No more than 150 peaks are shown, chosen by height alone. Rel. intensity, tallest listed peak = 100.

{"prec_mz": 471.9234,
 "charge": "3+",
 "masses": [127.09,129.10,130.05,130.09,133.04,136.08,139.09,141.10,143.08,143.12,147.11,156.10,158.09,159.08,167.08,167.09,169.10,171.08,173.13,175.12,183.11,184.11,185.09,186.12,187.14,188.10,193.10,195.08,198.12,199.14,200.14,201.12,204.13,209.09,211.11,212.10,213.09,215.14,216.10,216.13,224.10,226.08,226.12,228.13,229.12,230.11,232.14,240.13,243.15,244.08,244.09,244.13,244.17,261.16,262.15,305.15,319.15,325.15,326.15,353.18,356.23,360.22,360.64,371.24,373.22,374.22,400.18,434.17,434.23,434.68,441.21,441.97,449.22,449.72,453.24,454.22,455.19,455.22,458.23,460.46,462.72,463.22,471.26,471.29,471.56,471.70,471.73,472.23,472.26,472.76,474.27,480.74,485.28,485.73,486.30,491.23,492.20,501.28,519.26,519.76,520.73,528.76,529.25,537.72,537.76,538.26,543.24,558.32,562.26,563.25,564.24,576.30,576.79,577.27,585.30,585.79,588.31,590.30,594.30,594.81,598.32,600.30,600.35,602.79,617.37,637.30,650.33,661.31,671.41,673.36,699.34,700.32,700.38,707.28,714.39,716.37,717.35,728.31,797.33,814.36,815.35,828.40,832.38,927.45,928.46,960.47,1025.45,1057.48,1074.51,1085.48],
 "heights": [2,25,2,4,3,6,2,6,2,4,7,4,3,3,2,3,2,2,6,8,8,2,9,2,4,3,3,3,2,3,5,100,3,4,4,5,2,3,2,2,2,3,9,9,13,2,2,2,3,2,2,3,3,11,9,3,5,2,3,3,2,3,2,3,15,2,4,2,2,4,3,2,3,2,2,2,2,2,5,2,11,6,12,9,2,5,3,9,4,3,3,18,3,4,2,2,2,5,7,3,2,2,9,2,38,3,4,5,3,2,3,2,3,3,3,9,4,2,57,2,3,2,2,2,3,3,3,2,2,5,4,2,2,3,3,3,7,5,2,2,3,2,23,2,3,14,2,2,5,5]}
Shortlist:
- QLNS[Phospho]YKIIINK (almost certain)
Elemental formula: C61H105N16O20P; Mass error: +3.9 ppm; Share of listed intensity explained: 24%; Observed mass: 1412.748 Da; Stretches of unproven order: Q1-K6
Annotated peaks: 147.11 y1 | 261.16 y2 | 600.35 y5 | 814.36 b6 | 927.45 b7 | 129.10 y1-H2O | 960.47 y8-H3PO4 | 480.74 y8-H3PO4(2+) | 537.76 y9-H3PO4(2+) | 594.30 y10-H3PO4(2+) | 588.31 b5-H3PO4 | 716.37 b6-H3PO4 | 585.79 b10-H3PO4(2+) | 136.08 imm(Y)

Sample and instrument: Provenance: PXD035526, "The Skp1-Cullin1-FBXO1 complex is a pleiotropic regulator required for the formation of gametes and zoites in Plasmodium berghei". In terms of species, the sample is from Plasmodium berghei anka. Conditions of this sample: strain: ANKA; extract: anti-HA co-immunoprecipitation. MS2 resolution: low (0.5 m/z tolerance).